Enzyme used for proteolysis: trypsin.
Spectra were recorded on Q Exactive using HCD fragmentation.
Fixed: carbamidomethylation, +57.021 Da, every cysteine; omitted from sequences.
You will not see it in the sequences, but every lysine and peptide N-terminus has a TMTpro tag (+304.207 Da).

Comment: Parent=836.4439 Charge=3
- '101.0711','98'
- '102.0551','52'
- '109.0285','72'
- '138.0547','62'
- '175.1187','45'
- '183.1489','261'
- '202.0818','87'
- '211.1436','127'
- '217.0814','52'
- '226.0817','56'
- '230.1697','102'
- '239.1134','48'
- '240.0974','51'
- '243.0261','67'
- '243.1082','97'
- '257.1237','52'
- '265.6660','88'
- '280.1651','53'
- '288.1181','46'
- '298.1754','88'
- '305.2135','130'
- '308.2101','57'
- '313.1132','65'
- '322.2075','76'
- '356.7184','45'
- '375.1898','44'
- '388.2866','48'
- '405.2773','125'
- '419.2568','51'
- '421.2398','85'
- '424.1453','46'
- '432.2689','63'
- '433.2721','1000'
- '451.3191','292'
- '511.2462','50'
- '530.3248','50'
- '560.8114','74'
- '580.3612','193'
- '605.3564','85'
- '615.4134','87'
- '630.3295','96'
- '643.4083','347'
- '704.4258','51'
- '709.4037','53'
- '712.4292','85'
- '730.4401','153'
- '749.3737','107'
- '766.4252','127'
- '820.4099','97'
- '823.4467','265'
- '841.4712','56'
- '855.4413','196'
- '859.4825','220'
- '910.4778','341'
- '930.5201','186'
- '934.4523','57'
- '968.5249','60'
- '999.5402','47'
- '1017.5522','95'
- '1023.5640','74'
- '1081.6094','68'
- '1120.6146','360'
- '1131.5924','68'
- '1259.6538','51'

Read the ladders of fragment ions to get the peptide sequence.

Precursor at m/z 836.4439 and 3+, hence neutral mass 2506.310 Da.

y series | from C-terminus | start H2O + H+ (19.018):
y1 451.3191: +432.3013 = K(+304.21)
y2 580.3612: +129.0421 = E
y3 709.4037: +129.0425 = E
y4 766.4252: +57.0215 = G
y5 823.4467: +57.0215 = G
y6 910.4778: +87.0311 = S
y7 1023.5640: +113.0862 = L/I
y8 1120.6146: +97.0506 = P
From the end of the y ladder to the whole peptide (MH+): 1386.70 = a gap, left open

b ions in order from the N-terminus, measured from a proton (1.007):
b1 433.2721: +432.2648 = Q with the terminal +304.21
b2 530.3248: +97.0527 = P
b3 643.4083: +113.0835 = L/I
b4 730.4401: +87.0318 = S
b5 859.4825: +129.0424 = E
b6 930.5201: +71.0376 = A
b7 1017.5522: +87.0321 = S
b8 1131.5924: +114.0402 = N
b9 1259.6538: +128.0614 = Q

b 1259.6538 plus y 1120.6146 differs from the neutral mass plus two protons by 128.06 = Q

Matched peptide: QPLSEASNQQPLSGGEEK. Calculated mass: 2506.316 Da. These steps cannot tell L from I.

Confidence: confident
Labelled peaks:
mz,ion
101.07,imm Q
102.06,imm E
183.15,internal PL-CO
202.08,internal SN
211.14,internal PL
217.08,internal SE
243.11,internal NQ
257.12,internal QQ
280.17,internal PLS-H2O
288.12,internal SEA
298.18,internal PLS
305.21,tag ion
405.28,a1
433.27,b1
451.32,y1
530.32,b2
560.81,y8²⁺
580.36,y2
615.41,a3
643.41,b3
709.40,y3
712.43,b4-H2O
730.44,b4
766.43,y4
823.45,y5
841.47,b5-H2O
859.48,b5
910.48,y6
930.52,b6
999.54,b7-H2O
1017.55,b7
1023.56,y7
1120.61,y8
1131.59,b8
1259.65,b9
Probably mixed in: NTNDANSCQIIIPQNQVNR (3+), giving y1 175.12, y5 630.33, b4 749.37, b5 820.41, y7 855.44, b6 934.45, y8 968.52, y9 1081.61